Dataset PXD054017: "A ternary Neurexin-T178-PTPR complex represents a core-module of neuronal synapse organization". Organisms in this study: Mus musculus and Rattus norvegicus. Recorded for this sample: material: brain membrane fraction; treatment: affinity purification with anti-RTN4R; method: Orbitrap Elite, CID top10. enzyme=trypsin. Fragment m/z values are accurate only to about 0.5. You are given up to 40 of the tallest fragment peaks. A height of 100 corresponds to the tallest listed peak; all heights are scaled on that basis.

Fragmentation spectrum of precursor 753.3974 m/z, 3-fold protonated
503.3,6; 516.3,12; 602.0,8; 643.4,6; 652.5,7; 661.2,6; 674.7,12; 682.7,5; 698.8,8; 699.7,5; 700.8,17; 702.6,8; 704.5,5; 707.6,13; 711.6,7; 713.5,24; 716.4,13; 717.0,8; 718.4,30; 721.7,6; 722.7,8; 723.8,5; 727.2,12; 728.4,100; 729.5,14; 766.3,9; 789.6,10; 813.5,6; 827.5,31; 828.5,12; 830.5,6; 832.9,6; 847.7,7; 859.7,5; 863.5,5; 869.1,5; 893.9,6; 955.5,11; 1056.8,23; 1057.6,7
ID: SQKQFVAQGEVTQVPDAQAVK, 90%
PTMs: none
Molecular formula: C98H160N28O33
Theoretical neutral mass: 2257.1703 Da
Backbone bonds with an ion: 8 of 20
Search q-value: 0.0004
Ions assigned: 516.3 (y5), 602.0 (b11^2+), 652.5 (b12^2+), 707.6 (b13-H2O^2+), 716.4 (b13^2+), 718.4 (b6), 728.4 (y7), 729.5 (y7 isotope), 766.3 (b14^2+), 789.6 (b7), 827.5 (y8), 828.5 (y8 isotope), 955.5 (y9), 1056.8 (b20^2+)